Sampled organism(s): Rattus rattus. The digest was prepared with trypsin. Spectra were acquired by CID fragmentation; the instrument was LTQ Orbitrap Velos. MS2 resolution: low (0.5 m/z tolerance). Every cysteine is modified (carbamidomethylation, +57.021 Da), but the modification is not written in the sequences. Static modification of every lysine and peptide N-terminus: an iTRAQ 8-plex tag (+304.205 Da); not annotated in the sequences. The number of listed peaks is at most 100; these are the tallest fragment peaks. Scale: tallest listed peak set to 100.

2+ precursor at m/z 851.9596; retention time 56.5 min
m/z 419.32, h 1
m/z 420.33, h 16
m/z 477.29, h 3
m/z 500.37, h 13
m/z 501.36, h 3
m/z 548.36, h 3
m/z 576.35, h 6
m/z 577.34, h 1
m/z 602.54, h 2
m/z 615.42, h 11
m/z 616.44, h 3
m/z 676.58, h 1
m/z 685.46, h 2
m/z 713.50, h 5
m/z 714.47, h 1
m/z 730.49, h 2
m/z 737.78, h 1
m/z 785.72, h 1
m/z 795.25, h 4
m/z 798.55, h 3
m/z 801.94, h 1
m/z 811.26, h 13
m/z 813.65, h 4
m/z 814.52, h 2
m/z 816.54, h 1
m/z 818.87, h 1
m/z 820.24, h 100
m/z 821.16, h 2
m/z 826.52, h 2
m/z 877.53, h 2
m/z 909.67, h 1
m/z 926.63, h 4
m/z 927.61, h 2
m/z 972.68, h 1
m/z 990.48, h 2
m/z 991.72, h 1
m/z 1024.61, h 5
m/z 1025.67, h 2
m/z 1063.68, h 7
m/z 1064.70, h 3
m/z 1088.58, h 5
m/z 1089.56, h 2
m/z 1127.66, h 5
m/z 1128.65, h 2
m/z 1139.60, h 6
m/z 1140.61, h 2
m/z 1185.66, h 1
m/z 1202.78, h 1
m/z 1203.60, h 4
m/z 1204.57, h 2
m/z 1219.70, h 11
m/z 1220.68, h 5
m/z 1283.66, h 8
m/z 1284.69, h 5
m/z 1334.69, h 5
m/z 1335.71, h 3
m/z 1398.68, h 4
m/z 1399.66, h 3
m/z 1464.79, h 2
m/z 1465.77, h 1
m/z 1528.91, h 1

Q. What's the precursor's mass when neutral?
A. Using (m/z − 1.00728) × 2, the mass is 1701.905 Da.

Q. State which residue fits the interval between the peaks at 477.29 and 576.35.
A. It works out to 99.06, which fits valine (V) (residue mass 99.07).

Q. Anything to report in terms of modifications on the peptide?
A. Yes, it bears oxidation on M6.

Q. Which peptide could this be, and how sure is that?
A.
#1 DGVHLM(+15.99)DDIVIR: 99%

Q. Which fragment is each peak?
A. b1 = 420.33, y4 = 500.37, y5 = 615.42, y11 = 1283.66, b3 = 576.35, y9 = 1127.66, b7 = 1088.58, y11 iso1 = 1284.69, b8 = 1203.60, b10-NH3 = 1398.68, b2 = 477.29, a3 = 548.36, y4 iso1 = 501.36, b10-NH3 iso1 = 1399.66, y5 iso1 = 616.44, a5 = 798.55, b5 = 826.52, y8 = 990.48, y9 iso1 = 1128.65, b8 iso1 = 1204.57, b7 iso1 = 1089.56, b3 iso1 = 577.34

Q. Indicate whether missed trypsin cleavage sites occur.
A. No missed cleavages.

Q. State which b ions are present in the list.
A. b1, b2, b3, b5, b7 and b8.

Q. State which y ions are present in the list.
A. y4, y5, y8, y9 and y11.